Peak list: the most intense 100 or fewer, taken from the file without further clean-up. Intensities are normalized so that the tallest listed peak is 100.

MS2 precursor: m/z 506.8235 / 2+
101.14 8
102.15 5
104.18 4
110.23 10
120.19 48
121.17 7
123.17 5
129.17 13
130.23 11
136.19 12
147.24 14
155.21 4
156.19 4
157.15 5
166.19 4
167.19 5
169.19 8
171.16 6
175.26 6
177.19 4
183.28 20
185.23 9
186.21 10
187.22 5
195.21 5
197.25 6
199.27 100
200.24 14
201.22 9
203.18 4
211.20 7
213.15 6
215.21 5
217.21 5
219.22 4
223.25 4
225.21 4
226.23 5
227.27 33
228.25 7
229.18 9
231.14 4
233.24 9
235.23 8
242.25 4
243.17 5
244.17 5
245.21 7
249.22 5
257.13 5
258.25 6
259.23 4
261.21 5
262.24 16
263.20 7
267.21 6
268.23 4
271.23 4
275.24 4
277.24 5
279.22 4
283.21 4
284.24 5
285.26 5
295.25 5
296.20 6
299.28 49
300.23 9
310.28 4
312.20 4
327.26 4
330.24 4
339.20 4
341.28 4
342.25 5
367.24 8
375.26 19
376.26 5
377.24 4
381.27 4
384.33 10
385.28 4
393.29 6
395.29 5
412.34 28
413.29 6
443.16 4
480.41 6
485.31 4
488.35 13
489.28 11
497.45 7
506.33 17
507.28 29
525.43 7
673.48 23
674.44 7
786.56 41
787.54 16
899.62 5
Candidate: IILGQLIDK
Chance of being right: 99%
Precursor error: -0.4 ppm | Bond coverage: 7 of 8 | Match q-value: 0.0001 | Organism: Apis mellifera | Precursor neutral mass: 1011.632 Da
Assignments: 129.17 y1-H2O, 147.24 y1, 199.27 a2, 227.27 b2, 262.24 y2, 375.26 y3, 376.26 y3 isotope, 488.35 y4, 525.43 b5, 673.48 y6, 674.44 y6 isotope, 786.56 y7, 787.54 y7 isotope, 899.62 y8

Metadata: The sample material stems from Apis mellifera. Sample conditions: material: hemocytes; extract: cell-surface tryptic shaving peptides. The proteins underwent trypsin digestion. Which instrument and fragmentation? Orbitrap Exploris 240 and HCD. The fragment scans are low resolution (about ±0.5 m/z).